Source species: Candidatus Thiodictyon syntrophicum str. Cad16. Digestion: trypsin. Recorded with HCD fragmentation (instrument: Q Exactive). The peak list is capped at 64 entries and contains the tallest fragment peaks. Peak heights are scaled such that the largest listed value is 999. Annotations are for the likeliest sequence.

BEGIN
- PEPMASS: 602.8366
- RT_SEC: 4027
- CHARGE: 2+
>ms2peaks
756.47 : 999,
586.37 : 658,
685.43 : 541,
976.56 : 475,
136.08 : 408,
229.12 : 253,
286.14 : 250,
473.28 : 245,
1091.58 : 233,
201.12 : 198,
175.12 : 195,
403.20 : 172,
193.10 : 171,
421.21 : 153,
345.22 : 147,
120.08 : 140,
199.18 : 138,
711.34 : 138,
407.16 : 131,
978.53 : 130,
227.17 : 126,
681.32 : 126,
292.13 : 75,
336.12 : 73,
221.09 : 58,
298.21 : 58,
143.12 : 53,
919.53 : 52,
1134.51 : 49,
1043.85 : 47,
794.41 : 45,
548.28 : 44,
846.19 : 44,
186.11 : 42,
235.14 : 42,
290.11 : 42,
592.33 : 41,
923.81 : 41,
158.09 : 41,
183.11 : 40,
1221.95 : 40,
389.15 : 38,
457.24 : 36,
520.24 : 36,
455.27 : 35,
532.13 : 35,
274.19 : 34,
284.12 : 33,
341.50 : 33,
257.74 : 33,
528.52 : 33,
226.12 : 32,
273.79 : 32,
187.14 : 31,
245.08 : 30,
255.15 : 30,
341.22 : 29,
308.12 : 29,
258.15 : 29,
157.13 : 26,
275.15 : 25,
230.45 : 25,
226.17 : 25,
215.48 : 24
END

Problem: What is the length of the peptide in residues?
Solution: 11 residues long.

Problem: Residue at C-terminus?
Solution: Arginine, R.

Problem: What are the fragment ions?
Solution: 175.12 = y1+ +R, 274.19 = y2+ +V, 345.22 = y3+ +A, 473.28 = y4+ +Q, 586.37 = y5+ +L, 685.43 = y6+ +V, 756.47 = y7+ +A, 919.53 = y8+ +Y, 976.56 = y9+ +G, 1091.58 = y10+ +D, 229.12 = b2+ +LD, 286.14 = b3+ +G, 520.24 = b5+ +YA, 158.09 = y1-NH3+, 455.27 = y4-H2O+, 201.12 = a2+, 258.15 = a3+, 193.10 = internal GY-CO, 221.09 = internal GY, 292.13 = internal GYA, 336.12 = internal DGY, 341.22 = internal VLQ, 407.16 = internal DGYA, 136.08 = imm(Y)

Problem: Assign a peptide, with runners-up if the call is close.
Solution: LDGYAVLQAVR
Confidence in the match: confident, 99%